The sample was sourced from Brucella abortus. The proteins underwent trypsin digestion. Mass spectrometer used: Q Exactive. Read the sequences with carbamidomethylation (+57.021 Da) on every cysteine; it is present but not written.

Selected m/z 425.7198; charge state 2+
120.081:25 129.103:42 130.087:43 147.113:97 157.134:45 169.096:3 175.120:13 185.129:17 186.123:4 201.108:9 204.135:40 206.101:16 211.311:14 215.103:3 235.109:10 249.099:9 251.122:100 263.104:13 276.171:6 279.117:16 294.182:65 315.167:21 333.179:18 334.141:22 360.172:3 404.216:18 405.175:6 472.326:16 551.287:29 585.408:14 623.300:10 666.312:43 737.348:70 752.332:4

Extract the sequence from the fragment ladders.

Precursor at m/z 425.7198 and 2+, hence neutral mass 849.425 Da.

y-ion ladder, read starting at the C-terminus, from H2O plus a proton (19.018):
y1 147.113: +128.095 = K
y2 204.135: +57.022 = G
y3 333.179: +129.044 = E
y4 404.216: +71.037 = A
y5 551.287: +147.071 = F
y6 666.312: +115.025 = D
y7 737.348: +71.036 = A
Interval from the last y ion to the full peptide (MH+): 113.08 = L/I

The spectrum is assigned to IADFAEGK, calculated mass 849.423 Da. Telling L from I takes more than these masses.

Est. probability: 99%
Matched peaks: 120.081 (imm(F)), 129.103 (y1-H2O), 130.087 (y1-NH3), 147.113 (y1), 157.134 (a2), 185.129 (b2), 186.123 (y2-H2O), 204.135 (y2), 235.109 (internal-DF-CO), 263.104 (internal-DF), 315.167 (y3-H2O), 333.179 (y3), 334.141 (internal-ADF), 360.172 (y7-H2O++), 404.216 (y4), 551.287 (y5), 666.312 (y6), 737.348 (y7)